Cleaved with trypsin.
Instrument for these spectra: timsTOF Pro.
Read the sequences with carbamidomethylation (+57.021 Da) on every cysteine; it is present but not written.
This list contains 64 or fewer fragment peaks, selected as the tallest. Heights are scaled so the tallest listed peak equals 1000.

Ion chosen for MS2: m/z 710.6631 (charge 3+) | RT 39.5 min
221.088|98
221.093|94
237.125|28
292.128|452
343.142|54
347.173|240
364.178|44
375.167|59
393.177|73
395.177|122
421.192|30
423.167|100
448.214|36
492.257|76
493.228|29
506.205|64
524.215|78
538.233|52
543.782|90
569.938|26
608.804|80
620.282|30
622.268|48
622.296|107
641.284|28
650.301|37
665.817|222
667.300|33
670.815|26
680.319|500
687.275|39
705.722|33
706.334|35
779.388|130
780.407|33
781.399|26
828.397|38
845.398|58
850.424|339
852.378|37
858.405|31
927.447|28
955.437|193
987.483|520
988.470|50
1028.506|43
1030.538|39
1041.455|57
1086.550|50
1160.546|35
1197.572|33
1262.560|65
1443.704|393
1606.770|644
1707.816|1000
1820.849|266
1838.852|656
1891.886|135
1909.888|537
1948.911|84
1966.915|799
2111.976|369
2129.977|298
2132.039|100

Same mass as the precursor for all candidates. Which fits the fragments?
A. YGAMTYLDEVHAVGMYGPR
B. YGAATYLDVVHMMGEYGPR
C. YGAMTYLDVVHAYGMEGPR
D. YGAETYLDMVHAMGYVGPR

A fits best.

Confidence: very high, 99%
Fragment assignments: 1707.816 -> y15, 1966.915 -> y18, 1838.852 -> y16, 1606.770 -> y14, 1909.888 -> y17, 987.483 -> y9, 680.319 -> y6, 292.128 -> b3, 1443.704 -> y13, 850.424 -> y8, 2129.977 -> precursor, 1820.849 -> y16-18, 665.817 -> y12^2, 955.437 -> y17^2, 1891.886 -> y17-18, 779.388 -> y7, 395.177 -> a4, 423.167 -> b4, 221.093 -> b2, 543.782 -> y10^2, 1948.911 -> y18-18, 524.215 -> b5, 492.257 -> y4, 1262.560 -> b11-18, 506.205 -> b5-18, 845.398 -> y15-18^2, 1086.550 -> y10, 687.275 -> b6, 1197.572 -> y11-18, 667.300 -> b12-18^2, 493.228 -> internal TYLD